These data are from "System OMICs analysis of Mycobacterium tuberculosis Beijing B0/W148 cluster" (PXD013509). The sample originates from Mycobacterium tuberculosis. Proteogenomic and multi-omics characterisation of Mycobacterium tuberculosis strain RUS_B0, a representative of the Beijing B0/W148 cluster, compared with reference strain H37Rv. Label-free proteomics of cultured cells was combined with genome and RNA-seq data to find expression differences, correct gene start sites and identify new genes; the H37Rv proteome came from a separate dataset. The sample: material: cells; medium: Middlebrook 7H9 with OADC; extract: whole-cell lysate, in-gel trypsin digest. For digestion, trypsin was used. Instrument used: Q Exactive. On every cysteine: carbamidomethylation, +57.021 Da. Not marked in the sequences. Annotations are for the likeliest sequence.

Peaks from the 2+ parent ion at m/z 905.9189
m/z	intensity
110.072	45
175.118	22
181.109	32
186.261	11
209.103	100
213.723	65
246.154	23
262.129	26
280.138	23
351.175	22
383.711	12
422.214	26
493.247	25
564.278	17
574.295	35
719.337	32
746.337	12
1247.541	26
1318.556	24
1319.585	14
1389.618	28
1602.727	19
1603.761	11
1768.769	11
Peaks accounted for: 175.118 y1 +R, 246.154 y2 +A, 574.295 y6, 746.337 y8 +GD, 1247.541 y13, 1389.618 y15 +AA, 1602.727 y18 +AAA, 209.103 b2 +HA, 280.138 b3 +A, 351.175 b4 +A, 422.214 b5 +A, 493.247 b6 +A, 564.278 b7 +A, 262.129 b3-18, 181.109 a2, 110.072 imm H
Call: HAAAAAAGTDVEGDGAAEAR
Confidence: 0.99
Theoretical neutral mass: 1809.8242 Da
Precursor error: -0.5 ppm
Intensity explained: 73%
Bonds covered: 10 of 19
Protein match: Uncharacterized protein Rv0497 (Rv0497, P9WKU3)
Taxon: Mycobacterium tuberculosis
Observed mass: 1809.823 Da
Residues the ladder does not order: H1-A2, G8-E12, G13-D14, G15-E18